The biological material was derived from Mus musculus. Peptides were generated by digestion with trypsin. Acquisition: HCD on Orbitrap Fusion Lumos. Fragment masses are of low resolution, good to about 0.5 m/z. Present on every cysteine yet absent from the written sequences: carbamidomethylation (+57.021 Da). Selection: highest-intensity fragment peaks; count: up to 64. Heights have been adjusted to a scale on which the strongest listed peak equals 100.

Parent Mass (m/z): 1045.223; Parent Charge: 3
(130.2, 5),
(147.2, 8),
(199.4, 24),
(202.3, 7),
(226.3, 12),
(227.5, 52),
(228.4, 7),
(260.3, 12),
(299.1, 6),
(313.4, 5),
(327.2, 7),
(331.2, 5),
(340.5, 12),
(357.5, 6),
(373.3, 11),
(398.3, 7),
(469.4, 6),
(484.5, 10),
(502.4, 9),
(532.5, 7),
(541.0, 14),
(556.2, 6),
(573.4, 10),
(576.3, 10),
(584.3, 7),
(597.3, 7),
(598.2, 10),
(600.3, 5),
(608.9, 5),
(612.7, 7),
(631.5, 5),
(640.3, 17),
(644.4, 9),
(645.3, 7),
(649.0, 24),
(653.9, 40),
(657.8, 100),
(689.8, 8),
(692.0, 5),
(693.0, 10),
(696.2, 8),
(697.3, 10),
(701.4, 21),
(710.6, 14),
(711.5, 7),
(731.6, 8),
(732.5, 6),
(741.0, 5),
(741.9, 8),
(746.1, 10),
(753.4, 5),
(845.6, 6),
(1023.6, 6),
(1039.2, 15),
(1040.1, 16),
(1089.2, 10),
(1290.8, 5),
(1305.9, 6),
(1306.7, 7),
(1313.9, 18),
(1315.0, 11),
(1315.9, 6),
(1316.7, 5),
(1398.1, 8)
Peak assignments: 147.2 is y1 +K; 260.3 is y2 +L; 373.3 is y3 +L; 502.4 is y4 +E; 573.4 is y5 +A; 644.4 is y6 +A; 731.6 is y7 +S; 845.6 is y8 +N; 608.9 is y12 2+; 1313.9 is y13 +P; 657.8 is y13 2+; 227.5 is b2 +LL; 340.5 is b3 +I; 1305.9 is b11; 653.9 is b11 2+; 130.2 is y1-NH3; 484.5 is y4-H2O; 692.0 is y14-H2O 2+; 199.4 is a2; 1039.2 is precursor-H2O 3+; 1315.0 is y13 isotope
Top hit: LLIPERDPLEEIAENSPQTAANSAAELLK selected as M+1 (0.45); alternatively LLIPERDPLEEIAENSPQ(deam)TAANSAAELLK (0.10); alternatively LLIPER(cit)DPLEEIAENSPQTAANSAAELLK (0.05); alternatively LLIPERDPLEEIAEN(deam)SPQTAANSAAELLK (0.05)
Measured neutral mass: 3132.647 Da (M+1 peak)